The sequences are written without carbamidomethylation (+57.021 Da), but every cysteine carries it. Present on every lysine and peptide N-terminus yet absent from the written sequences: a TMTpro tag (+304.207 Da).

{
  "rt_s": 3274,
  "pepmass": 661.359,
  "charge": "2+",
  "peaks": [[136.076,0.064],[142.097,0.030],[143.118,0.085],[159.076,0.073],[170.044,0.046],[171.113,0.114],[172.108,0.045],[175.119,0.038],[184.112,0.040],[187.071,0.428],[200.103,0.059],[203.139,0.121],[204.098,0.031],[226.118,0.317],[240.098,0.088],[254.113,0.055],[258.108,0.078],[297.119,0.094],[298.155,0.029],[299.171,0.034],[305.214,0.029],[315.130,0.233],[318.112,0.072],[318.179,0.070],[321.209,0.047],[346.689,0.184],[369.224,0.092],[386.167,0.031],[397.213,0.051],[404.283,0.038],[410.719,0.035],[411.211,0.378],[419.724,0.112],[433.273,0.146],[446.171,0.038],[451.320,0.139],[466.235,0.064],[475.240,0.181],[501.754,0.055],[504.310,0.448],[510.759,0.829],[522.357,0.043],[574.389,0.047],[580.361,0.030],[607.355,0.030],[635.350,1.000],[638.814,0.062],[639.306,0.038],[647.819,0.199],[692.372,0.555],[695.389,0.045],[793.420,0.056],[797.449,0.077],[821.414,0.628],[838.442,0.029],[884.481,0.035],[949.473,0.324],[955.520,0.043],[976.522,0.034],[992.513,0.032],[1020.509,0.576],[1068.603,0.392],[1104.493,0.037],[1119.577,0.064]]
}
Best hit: QAMGEQAVAL, confident
Elemental formula: C50[13C]7H97N13[15N]2O18S
Intensity explained: 58%
Cleavages seen: 8 of 9
Protein's organism: Mus musculus
Peptide ends: one end was not made by the enzyme
Residues whose order the peaks leave open: A9-L10
Fragment annotation:
203.139,y2 +AL
433.273,b1 +Q
504.310,b2 +A
635.350,b3 +M
692.372,b4 +G
821.414,b5 +E
949.473,b6 +Q
1020.509,b7 +A
1119.577,b8 +V
607.355,a3
793.420,a5
992.513,a7
143.118,internal-AV-CO
159.076,internal-GE-CO
171.113,internal-AV
172.108,internal-QA-CO
187.071,internal-GE
200.103,internal-QA
240.098,internal-EQ-H2O
258.108,internal-EQ
297.119,internal-GEQ-H2O
299.171,internal-QAV
315.130,internal-GEQ
318.112,internal-MGE
386.167,internal-GEQA
446.171,internal-MGEQ
305.214,cleaved tag

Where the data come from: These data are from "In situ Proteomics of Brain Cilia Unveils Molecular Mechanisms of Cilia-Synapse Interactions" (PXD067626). Taxonomy: Mus musculus. Experimental condition: extract: streptavidin-enriched biotinylated proteins; fraction: fraction 2. The peptides come from proteins digested with trypsin. Fragmentation was done with HCD.